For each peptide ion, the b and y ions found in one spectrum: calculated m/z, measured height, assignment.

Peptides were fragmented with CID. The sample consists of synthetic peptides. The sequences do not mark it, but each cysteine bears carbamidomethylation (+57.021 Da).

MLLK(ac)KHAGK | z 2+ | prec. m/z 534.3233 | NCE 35
204.134 10 y2
245.132 27 b2
275.171 17 y3
328.712 2 b5++
355.719 3 y6++
358.216 11 b3
397.241 9 b6++
412.230 100 y4
432.760 28 b7++
461.271 19 b8++
468.803 24 y8++
528.321 7 b4
540.325 17 y5
656.416 11 b5
710.431 40 y6
793.475 2 b6
823.515 50 y7
864.512 22 b7
921.534 21 b8
936.599 5 y8

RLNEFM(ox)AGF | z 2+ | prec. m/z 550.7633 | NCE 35
166.086 33 y1
223.108 36 y2
270.192 5 b2
294.145 35 y3
384.235 9 b3
404.195 18 b6++
439.713 14 b7++
441.180 24 y4
468.224 100 b8++
513.278 32 b4
588.249 24 y5
660.346 24 b5
717.291 5 y6
807.382 82 b6
831.334 3 y7
878.419 65 b7
935.440 79 b8

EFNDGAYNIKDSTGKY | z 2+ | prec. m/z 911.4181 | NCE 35
277.118 4 b2
310.176 7 y2
367.198 8 y3
391.161 2 b3
468.245 6 y4
506.188 13 b4
555.277 37 y5
576.770 3 b10++
594.798 4 y10++
630.317 1 y11++
634.247 11 b6
658.828 100 y12++
670.304 36 y6
677.799 4 b12++
716.341 11 y13++
756.834 5 b14++
773.363 51 y14++
797.310 5 b7
798.399 64 y7
820.881 63 b15++
846.897 38 y15++
1024.437 16 b9
1025.526 59 y9
1152.532 4 b10
1188.589 58 y10
1259.627 10 y11
1267.559 33 b11
1316.648 74 y12
1354.591 10 b12
1431.675 11 y13
1455.639 16 b13
1512.660 11 b14
1545.718 5 y14

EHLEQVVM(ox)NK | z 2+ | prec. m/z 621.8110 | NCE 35
261.156 7 y2
267.109 12 b2
303.668 2 y5++
380.193 16 b3
408.191 26 y3
432.218 2 y7++
488.760 5 y8++
491.737 18 b8++
507.260 35 y4
509.235 12 b4
548.758 65 b9++
557.290 100 y9++
606.328 28 y5
637.294 5 b5
734.387 19 y6
736.362 14 b6
835.431 12 b7
863.429 35 y7
976.513 39 y8
982.466 7 b8
1096.509 9 b9

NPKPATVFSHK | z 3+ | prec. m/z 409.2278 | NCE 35
147.113 3 y1
212.103 2 b2
219.129 1 b4++
259.640 29 y4++
284.172 5 y2
305.171 6 b6++
309.174 17 y5++
354.706 5 b7++
359.698 5 y6++
371.204 58 y3
428.240 2 b8++
443.743 22 y8++
508.288 20 b5
518.272 100 y4
540.285 11 b10++
556.317 38 y10++
609.336 31 b6
617.341 15 y5
708.404 14 b7
718.388 2 y6
886.478 3 y8